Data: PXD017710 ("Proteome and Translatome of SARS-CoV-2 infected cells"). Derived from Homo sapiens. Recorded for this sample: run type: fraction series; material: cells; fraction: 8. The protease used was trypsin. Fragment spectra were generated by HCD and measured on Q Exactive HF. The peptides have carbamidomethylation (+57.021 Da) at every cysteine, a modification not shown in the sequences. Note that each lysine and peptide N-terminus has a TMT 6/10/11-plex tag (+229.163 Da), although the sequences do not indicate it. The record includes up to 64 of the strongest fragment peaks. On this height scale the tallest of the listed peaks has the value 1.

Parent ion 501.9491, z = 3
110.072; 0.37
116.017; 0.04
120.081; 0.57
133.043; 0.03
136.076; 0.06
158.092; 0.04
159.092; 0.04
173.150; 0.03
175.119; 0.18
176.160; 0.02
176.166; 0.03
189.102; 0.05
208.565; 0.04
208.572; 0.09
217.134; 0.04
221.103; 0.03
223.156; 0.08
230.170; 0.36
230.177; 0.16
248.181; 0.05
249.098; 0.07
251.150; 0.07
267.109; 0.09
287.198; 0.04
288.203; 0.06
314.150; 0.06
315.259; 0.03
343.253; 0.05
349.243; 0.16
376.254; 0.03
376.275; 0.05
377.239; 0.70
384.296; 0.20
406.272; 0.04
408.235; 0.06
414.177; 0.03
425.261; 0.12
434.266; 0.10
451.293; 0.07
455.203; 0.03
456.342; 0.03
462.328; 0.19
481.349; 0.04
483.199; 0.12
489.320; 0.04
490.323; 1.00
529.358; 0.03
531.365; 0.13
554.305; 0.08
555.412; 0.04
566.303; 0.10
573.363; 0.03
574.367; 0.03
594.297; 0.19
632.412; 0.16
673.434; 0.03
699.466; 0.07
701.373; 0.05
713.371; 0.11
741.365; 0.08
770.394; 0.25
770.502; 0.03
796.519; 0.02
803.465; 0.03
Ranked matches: {"FLPFS(-h2o)FEHIR": 0.90}
Precursor error: +1.2 ppm; Backbone bonds with an ion: 8 of 9; Source protein: V-type proton ATPase 116 kDa subunit a 1 (ATP6V0A1, Q93050); Organism: Homo sapiens; Neutral mass: 1502.825 Da; Order not fixed by the main ion series: P3-F4
Identified fragments:
ion	m/z
y1	175.119
y2	288.203
y3	425.261
y4	554.305
y5	701.373
y6	770.394
b1	377.239
b2	490.323
b5	803.465
y1-17	158.092
y3-17	408.235
a1	349.243
a2	462.328
internal HI-28	223.156
internal EH-18	249.098
internal HI	251.150
internal EH	267.109
internal PFS(-h2o)	314.150
internal FEH	414.177
internal S(-h2o)FEH	483.199
immonium H	110.072
immonium F	120.081
whole tag	230.170